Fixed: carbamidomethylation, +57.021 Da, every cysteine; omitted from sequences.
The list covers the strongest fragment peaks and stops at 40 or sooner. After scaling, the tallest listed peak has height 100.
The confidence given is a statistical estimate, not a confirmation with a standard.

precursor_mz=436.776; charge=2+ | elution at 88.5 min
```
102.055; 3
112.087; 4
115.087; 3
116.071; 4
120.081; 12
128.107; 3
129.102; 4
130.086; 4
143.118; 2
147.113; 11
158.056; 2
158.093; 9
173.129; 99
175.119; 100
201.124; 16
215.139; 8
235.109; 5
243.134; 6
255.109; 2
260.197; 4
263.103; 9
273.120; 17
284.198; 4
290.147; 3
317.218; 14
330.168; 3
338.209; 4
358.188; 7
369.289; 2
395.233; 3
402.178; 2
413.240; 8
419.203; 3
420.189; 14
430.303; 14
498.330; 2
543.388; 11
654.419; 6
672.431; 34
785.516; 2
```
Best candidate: SLEILGIK (confidence 0.99)
PTMs: none
Matched intensity: 54%
Cleavages seen: 7 of 7
Observed mass: 871.537 Da
Residues the ladder does not order: none
Explained peaks: a2 = 173.129 | y6 = 672.431 | b2 = 201.124 | y3 = 317.218 | y4 = 430.303 | y5 = 543.388 | y1 = 147.113 | int. EILG = 413.240 | int. LE-CO = 215.139 | int. LE = 243.134 | y6-H2O = 654.419 | y1-NH3 = 130.086 | y1-H2O = 129.102 | y2 = 260.197 | int. ILG = 284.198 | b3 = 330.168 | immonium E = 102.055 | y7 = 785.516

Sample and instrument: Species sampled: Bombyx mori. Sample conditions: material: whole animal; time: egg, freshly laid (white); stage: egg. Digestion: trypsin. Run on Orbitrap Exploris 480, fragmented with HCD.